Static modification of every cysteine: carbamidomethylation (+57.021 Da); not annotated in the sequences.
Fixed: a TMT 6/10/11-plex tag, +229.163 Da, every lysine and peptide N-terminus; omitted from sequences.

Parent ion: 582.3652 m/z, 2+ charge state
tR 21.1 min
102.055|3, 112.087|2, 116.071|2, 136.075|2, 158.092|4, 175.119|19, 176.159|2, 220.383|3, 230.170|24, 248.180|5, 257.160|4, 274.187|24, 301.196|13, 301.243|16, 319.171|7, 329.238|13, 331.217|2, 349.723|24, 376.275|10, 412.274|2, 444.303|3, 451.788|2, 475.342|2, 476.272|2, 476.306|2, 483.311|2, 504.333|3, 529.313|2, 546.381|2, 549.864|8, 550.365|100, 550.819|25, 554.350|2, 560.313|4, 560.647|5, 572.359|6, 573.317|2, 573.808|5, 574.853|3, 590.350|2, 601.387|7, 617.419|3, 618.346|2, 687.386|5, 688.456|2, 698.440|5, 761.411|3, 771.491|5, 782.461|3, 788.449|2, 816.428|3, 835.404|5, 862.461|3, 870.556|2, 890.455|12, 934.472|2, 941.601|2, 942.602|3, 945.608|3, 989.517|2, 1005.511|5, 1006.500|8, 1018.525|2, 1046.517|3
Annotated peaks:
- cleaved tag, 230.170
- a1, 301.243
- b1, 329.238
- y1, 376.275
- b2-CH4SO, 412.274
- y2, 475.342
- b2, 476.272
- b3-CH4SO, 483.311
- y3, 546.381
- precursor-CH4SO^2, 550.365
- b4-CH4SO, 554.350
- a4, 590.350
- y4, 617.419
- b4, 618.346
- y5, 688.456
- y6-CH4SO, 771.491
- b6, 788.449
Best hit: VM[Oxidation]AAAVK [strong]
Mass error: +0.8 ppm
Share of listed intensity explained: 42%
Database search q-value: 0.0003
From protein: Threonine--tRNA ligase (thrS, A0ABX6NJM7)
Species: Oceanidesulfovibrio marinus
Observed mass: 1162.716 Da
Termini: one end was not made by the enzyme

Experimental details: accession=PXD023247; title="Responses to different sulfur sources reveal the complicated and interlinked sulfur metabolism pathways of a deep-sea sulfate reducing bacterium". The sample was obtained from Oceanidesulfovibrio marinus. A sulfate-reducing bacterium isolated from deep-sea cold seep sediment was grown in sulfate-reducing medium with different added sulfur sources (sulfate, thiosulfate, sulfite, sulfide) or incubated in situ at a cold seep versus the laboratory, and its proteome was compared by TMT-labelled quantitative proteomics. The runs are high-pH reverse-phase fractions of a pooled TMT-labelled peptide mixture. Sample conditions: run type: fraction series; strain: CS1; material: cells. Proteolytic enzyme: trypsin. Fragment spectra were generated by HCD and measured on Q Exactive Plus.